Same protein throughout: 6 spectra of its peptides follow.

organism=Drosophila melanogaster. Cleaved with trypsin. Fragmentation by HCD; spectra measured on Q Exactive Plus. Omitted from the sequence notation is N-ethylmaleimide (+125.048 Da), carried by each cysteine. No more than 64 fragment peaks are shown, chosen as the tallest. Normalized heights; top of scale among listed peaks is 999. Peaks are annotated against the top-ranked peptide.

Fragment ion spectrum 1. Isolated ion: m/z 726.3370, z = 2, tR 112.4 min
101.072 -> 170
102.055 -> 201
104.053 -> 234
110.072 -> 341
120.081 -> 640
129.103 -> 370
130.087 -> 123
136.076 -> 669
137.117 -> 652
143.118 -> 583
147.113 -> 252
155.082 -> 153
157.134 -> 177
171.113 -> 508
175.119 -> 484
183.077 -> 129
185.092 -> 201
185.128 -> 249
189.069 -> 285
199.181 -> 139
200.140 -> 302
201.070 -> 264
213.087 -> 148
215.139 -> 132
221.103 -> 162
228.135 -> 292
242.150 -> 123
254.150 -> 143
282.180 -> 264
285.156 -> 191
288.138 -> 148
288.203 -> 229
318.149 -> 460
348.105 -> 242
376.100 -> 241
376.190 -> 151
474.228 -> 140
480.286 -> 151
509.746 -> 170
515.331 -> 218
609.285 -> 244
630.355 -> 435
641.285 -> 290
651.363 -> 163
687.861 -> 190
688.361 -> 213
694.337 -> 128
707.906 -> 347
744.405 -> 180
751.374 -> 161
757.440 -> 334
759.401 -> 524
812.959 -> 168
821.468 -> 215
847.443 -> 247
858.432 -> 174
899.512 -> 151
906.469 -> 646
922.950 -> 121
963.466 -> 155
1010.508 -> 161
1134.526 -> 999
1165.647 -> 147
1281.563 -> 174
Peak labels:
ion	m/z
immonium E	102.055
immonium M	104.053
immonium F	120.081
a2	143.118
b2	171.113
y1	175.119
b3-CH4SO	254.150
y2	288.203
b3	318.149
y4	515.331
y9-CH4SO²⁺	609.285
y5	630.355
y9²⁺	641.285
prec-CH4SO²⁺	694.337
y6	759.401
y7	906.469
y8	1134.526
y9	1281.563
Proposed peptide: GIM[Oxidation]CFEDNIIR (prob. 0.99)

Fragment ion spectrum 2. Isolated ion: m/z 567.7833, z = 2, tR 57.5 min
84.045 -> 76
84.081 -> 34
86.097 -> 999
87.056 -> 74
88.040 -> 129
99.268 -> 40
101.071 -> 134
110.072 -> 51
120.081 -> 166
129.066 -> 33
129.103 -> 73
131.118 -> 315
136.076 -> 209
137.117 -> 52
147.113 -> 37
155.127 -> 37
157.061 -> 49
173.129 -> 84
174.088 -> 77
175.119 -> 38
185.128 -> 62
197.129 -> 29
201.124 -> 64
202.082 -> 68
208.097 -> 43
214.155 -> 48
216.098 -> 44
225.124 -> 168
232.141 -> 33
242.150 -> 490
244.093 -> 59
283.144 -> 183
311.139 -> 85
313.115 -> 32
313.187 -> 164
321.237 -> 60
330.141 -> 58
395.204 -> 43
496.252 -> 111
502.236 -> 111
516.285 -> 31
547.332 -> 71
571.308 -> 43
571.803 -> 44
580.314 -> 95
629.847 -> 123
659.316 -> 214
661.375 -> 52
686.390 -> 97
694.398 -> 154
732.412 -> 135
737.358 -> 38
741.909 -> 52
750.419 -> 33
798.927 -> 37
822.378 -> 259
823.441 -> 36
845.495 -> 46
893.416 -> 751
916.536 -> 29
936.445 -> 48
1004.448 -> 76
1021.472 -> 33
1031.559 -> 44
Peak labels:
ion	m/z
immonium Q-NH3	84.045
immonium L/I	86.097
immonium Q	101.071
immonium Y	136.076
y1	175.119
a2	214.155
b2-NH3	225.124
y2	232.141
b2	242.150
b3	313.187
y3	395.204
y4	496.252
y8-H2O²⁺	502.236
y5	659.316
y6	822.378
y7	893.416
y8-NH3	1004.448
y8	1021.472
Proposed peptide: LQAYYTYGR (prob. 0.99)

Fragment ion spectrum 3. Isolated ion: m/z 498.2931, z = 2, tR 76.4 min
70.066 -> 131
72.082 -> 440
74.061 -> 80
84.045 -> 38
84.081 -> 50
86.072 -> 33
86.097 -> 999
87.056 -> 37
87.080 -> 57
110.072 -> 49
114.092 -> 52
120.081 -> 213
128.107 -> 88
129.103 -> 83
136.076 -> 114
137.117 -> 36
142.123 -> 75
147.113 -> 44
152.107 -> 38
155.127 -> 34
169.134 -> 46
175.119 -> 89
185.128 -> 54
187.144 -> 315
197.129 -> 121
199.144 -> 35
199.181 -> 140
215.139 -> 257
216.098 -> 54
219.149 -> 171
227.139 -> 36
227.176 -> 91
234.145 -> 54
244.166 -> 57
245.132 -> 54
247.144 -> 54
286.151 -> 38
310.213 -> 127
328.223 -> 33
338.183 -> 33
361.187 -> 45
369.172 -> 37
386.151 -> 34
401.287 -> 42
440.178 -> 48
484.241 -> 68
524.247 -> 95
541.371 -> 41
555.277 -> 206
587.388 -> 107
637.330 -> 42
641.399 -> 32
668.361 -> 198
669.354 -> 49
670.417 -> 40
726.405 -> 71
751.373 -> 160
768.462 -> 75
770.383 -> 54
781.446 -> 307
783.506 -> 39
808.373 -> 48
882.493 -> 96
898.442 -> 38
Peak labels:
ion	m/z
immonium T	74.061
immonium K-NH3	84.081
immonium L/I	86.097
y1-H2O	129.103
immonium Y	136.076
y1	147.113
int(LA)	185.128
a2	187.144
b2-H2O	197.129
int(LL-CO)	199.181
b2	215.139
int(LL)	227.176
y2	234.145
b3-H2O	310.213
b3	328.223
y4	484.241
y5	555.277
y6	668.361
y7	781.446
y8	882.493
Proposed peptide: LTLLASYSK (prob. 0.99)
Probably co-isolated: VFNLGEYR, charge 2, m/z 499.26; its peaks: y1 175.119, b2 247.144, y2 338.183, b3 361.187, y4 524.247, y5 637.330, y6 751.373, y7 898.442

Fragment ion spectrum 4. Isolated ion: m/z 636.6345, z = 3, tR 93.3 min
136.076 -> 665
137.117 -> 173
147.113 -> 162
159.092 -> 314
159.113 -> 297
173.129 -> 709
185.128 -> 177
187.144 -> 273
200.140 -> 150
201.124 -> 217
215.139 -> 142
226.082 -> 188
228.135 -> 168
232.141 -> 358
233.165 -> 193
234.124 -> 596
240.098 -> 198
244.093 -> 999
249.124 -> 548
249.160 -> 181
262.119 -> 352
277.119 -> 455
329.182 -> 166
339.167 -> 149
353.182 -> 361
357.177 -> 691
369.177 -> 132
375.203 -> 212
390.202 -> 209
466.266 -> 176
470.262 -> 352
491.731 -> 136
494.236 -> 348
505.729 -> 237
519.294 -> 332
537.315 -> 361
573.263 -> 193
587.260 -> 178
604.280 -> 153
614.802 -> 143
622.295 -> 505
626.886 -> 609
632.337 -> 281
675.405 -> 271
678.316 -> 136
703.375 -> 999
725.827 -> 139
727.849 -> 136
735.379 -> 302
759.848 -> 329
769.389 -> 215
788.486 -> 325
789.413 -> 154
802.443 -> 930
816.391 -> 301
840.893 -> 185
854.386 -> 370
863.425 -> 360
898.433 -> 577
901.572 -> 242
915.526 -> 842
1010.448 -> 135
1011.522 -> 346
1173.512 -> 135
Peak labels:
ion	m/z
immonium Y	136.076
immonium W	159.092
a2	173.129
b2	201.124
y2	232.141
y4	494.236
b8²⁺	505.729
b9²⁺	587.260
y5-H2O	604.280
y5	622.295
y11²⁺	725.827
y6	735.379
y13²⁺	854.386
b8	1010.448
b9	1173.512
Proposed peptide: SLWAHHDYYLQFDGR (prob. 0.99)

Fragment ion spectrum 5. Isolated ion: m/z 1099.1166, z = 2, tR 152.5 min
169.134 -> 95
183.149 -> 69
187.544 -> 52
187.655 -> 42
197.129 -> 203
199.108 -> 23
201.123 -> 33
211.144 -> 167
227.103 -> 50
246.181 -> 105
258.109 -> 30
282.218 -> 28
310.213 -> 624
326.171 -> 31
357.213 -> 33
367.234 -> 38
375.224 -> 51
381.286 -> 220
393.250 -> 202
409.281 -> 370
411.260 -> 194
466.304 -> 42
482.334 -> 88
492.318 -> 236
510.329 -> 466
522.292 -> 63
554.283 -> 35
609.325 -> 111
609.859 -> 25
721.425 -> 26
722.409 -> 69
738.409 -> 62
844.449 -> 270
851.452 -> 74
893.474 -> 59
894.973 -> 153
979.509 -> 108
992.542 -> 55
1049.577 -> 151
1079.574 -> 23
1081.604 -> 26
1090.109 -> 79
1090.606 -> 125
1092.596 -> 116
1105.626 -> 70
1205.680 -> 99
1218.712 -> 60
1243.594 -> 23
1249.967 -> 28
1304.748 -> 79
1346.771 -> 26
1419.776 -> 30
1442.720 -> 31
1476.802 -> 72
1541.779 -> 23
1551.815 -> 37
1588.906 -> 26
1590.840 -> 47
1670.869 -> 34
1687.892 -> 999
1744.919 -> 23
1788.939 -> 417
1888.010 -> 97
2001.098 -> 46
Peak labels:
ion	m/z
a2	169.134
int(PL-CO)	183.149
b2	197.129
int(TP)	199.108
int(VT)	201.123
int(PL)	211.144
y2	246.181
int(QE)	258.109
a3	282.218
b3	310.213
y3-H2O	357.213
y3	375.224
a4	381.286
b4	409.281
int(PLVT)	411.260
a5	482.334
b5-H2O	492.318
b5	510.329
y4	522.292
y5	609.325
b7	721.425
y6	722.409
y15²⁺	844.449
y7	851.452
b9	893.474
y16²⁺	894.973
y8	979.509
b10	992.542
y19²⁺	1049.577
prec-H2O²⁺	1090.109
prec-NH3²⁺	1090.606
y9	1092.596
b11	1105.626
y10	1205.680
b12	1218.712
y11	1304.748
b13	1346.771
y12	1419.776
y13	1476.802
b15	1588.906
y14	1590.840
y15-NH3	1670.869
y15	1687.892
y16	1788.939
y17	1888.010
y18	2001.098
Proposed peptide: VPLVTPNGDVLLQELSFEVK (prob. 0.99)

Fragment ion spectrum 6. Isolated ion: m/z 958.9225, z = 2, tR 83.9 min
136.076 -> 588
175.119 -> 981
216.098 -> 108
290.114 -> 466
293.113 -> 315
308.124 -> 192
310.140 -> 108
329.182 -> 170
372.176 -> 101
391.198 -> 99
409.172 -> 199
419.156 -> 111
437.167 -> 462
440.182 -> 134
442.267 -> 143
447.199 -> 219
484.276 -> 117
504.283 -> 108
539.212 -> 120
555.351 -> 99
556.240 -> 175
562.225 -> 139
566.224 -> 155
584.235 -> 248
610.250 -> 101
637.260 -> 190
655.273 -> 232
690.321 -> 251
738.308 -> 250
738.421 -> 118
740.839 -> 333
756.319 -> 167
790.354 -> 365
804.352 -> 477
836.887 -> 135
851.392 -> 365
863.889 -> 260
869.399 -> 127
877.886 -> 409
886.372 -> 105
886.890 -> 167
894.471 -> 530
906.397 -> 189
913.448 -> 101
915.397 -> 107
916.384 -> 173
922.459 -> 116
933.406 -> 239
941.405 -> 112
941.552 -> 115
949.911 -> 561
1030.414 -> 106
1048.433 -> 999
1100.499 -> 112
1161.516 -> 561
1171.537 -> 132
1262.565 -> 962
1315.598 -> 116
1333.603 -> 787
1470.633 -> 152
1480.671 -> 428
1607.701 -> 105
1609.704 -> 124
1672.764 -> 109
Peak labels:
ion	m/z
immonium Y	136.076
b3-H2O	290.114
int(YE)	293.113
b3	308.124
y3	310.140
a4	409.172
b4-H2O	419.156
b4	437.167
int(YEF)	440.182
y4	447.199
a5	556.240
y5	562.225
b5-H2O	566.224
b5	584.235
b6-H2O	637.260
b6	655.273
y6	690.321
b7-H2O	738.308
y13²⁺	740.839
b7	756.319
b14²⁺	804.352
b8-H2O	851.392
b8	869.399
b15²⁺	877.886
y15²⁺	886.890
b16²⁺	906.397
y8-H2O	915.397
y8-NH3	916.384
y8	933.406
prec-H2O²⁺	949.911
y9-H2O	1030.414
y9	1048.433
y10	1161.516
y11	1262.565
y12-H2O	1315.598
y12	1333.603
b13	1470.633
y13	1480.671
b14	1607.701
y14	1609.704
Proposed peptide: GSYEFATIDQDKDHFGS (prob. 0.99)

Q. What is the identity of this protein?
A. ATP-binding cassette sub-family D member 3 (Abcd3, Q9VWC8).

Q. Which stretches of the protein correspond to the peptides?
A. LTLLASYSK (294-302), LQAYYTYGR (358-366), GIMCFEDNIIR (437-447), VPLVTPNGDVLLQELSFEVK (451-470), SLWAHHDYYLQFDGR (634-648), GSYEFATIDQDKDHFGS (649-665).

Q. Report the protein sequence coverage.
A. 81 of 665 residues; coverage 12%.